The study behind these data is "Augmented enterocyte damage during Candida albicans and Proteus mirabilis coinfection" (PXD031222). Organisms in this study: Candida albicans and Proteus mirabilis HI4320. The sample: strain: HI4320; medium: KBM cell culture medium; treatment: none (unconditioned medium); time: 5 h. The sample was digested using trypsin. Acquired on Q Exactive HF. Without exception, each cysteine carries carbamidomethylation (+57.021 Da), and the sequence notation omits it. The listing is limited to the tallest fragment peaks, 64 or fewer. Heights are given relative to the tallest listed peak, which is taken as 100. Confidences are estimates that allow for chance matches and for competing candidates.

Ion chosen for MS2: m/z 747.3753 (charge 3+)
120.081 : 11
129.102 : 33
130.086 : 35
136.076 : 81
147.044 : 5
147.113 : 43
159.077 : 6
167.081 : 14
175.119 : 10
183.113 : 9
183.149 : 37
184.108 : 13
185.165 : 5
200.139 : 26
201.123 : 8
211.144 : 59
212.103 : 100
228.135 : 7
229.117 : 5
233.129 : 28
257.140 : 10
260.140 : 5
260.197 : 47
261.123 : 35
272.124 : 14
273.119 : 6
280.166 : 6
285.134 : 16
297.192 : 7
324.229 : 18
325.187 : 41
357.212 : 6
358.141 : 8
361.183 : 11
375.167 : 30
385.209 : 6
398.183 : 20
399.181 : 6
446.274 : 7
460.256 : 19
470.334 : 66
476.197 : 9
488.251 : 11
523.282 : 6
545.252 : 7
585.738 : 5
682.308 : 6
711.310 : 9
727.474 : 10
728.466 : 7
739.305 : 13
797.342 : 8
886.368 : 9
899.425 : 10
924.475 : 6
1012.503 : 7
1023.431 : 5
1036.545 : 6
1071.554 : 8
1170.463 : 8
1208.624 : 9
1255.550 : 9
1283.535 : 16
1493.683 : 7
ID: YPNLPYHFHDNDSGLPLIK (99%)
Formula: C105H150N26O29
Monoisotopic mass: 2239.1062 Da
Precursor mass error: -1.0 ppm
Explained intensity: 52%
Bonds covered: 8 of 18
Organism: Proteus mirabilis
Neutral mass: 2239.104 Da
Residues whose order the peaks leave open: Y1-P2, P5-F8, H9-D12, S13-L15, P16-L17
Ion assignments:
147.113 → y(1)
260.197 → y(2)
470.334 → y(4)
727.474 → y(7)
1208.624 → y(11)
261.123 → b(2)
375.167 → b(3)
488.251 → b(4)
129.102 → y(1)-H2O
130.086 → y(1)-NH3
924.475 → y(16)-H2O²⁺
358.141 → b(3)-NH3
233.129 → a(2)
460.256 → a(4)
324.229 → internal LPL
325.187 → internal PNL
398.183 → internal PYH
545.252 → internal PYHF
682.308 → internal PYHFH
797.342 → internal PYHFHD
120.081 → imm F
136.076 → imm Y